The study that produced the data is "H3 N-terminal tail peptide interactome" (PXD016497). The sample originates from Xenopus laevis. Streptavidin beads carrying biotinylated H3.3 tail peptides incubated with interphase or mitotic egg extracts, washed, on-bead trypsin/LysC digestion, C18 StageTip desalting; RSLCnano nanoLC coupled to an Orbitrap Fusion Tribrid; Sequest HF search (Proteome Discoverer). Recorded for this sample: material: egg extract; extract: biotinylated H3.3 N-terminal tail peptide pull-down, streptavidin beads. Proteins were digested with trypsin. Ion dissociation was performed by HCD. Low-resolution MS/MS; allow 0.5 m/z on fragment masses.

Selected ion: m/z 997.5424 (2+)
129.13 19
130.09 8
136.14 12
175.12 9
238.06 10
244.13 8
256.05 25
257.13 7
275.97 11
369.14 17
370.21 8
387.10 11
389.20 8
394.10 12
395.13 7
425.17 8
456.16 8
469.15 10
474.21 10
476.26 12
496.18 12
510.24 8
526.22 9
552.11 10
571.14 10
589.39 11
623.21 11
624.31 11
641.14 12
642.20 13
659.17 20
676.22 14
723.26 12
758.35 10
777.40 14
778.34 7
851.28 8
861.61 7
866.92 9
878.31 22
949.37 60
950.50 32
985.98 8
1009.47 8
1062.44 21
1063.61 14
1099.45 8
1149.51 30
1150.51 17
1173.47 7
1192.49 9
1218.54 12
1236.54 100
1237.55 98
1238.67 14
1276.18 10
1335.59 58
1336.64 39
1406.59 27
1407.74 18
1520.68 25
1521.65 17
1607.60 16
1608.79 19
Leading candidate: ATTLSNAVSSLATTSLSLTR
Confidence: very high, 99%
Chemical formula: C83H148N24O32
Theoretical neutral mass: 1993.0691 Da
Bond coverage: 15 of 19
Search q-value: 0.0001
Measured neutral mass: 1993.070 Da
Stretches of unproven order: A1-L4, S15-L16
Assignments:
175.12: y_1
275.97: y_2
389.20: y_3
476.26: y_4
676.22: y_6
777.40: y_7
878.31: y_8
949.37: y_9
1062.44: y_10
1149.51: y_11
1236.54: y_12
1335.59: y_13
1406.59: y_14
1520.68: y_15
1607.60: y_16
387.10: b_4
474.21: b_5
659.17: b_7
758.35: b_8
1218.54: y_12-H2O
256.05: b_3-H2O
369.14: b_4-H2O
456.16: b_5-H2O
571.14: b_6-NH3
641.14: b_7-H2O
642.20: b_7-NH3
1099.45: b_12-NH3
778.34: y_7 iso1
950.50: y_9 iso1
1063.61: y_10 iso1
1150.51: y_11 iso1
1237.55: y_12 iso1
1336.64: y_13 iso1
1407.74: y_14 iso1
1521.65: y_15 iso1
1608.79: y_16 iso1